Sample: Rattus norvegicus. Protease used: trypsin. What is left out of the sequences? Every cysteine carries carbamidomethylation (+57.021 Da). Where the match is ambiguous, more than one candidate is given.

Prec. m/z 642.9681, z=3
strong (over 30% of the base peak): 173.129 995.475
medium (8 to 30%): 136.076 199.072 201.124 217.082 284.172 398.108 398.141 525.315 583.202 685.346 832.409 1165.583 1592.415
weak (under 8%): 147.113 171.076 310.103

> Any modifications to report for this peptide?
No, there is none to report.

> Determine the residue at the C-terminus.
Lysine [K].

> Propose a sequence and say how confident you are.
SLESEDTGIYFCLQHK
Match confidence: confident, 99%
Alternatives: nothing close

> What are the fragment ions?
imm. Y 136.076
y(1) 147.113
a(2) 173.129
int. ES-H2O 199.072
b(2) 201.124
int. ES 217.082
y(2) 284.172
y(4) 525.315
y(5) 685.346
y(6) 832.409
y(7) 995.475
y(9) 1165.583

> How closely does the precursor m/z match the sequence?
The deviation from the calculated m/z of 642.9683 is -0.2 ppm.